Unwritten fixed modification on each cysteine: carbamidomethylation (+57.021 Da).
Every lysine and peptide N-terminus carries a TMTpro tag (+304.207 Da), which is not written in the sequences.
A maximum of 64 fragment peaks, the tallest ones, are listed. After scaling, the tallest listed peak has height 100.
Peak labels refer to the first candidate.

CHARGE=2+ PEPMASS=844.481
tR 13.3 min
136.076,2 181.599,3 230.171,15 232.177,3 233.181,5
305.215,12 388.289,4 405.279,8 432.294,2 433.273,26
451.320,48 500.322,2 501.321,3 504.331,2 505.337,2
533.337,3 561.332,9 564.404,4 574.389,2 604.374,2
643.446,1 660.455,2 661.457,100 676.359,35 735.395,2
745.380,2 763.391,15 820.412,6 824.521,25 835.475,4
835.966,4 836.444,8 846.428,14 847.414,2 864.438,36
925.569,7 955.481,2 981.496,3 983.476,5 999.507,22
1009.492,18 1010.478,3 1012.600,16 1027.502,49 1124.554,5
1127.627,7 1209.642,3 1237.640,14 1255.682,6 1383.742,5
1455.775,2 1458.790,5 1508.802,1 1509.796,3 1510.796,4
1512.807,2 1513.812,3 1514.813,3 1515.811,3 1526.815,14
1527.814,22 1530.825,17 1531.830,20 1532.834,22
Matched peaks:
661.457: y(3)
1027.502: b(6)
451.320: y(1)
864.438: b(5)
676.359: b(3)
433.273: b(1)
824.521: y(4)
999.507: a(6)
1009.492: b(6)-H2O
1012.600: y(6)
763.391: b(4)
1237.640: b(8)
846.428: b(5)-H2O
305.215: cleaved tag
561.332: b(2)
836.444: a(5)
405.279: a(1)
1127.627: y(7)
925.569: y(5)
1255.682: y(8)
1124.554: b(7)
564.404: y(2)
835.475: precursor-H2O++
835.966: precursor-NH3++
533.337: a(2)
1010.478: b(6)-NH3
1209.642: a(8)
745.380: b(4)-H2O
735.395: a(4)
136.076: imm(Y)
847.414: b(5)-NH3
643.446: y(3)-H2O
Sequences that fit:
1. QQDSTYPIK (99%)
Modified residues: only the fixed ones; Formula: C63[13C]14H124N14[15N]4O23; Calculated mass: 1686.9438 Da; Matched intensity: 73%; Backbone bonds with an ion: 8 of 8; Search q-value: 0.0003; Species: Mus musculus

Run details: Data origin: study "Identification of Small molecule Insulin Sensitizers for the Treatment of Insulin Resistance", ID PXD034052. Source species: Mus musculus. Recorded for this sample: multiplex: pooled TMTpro-16plex channels of mixed experimental conditions. The protease here was trypsin. Spectra from Orbitrap Eclipse, fragmentation method HCD.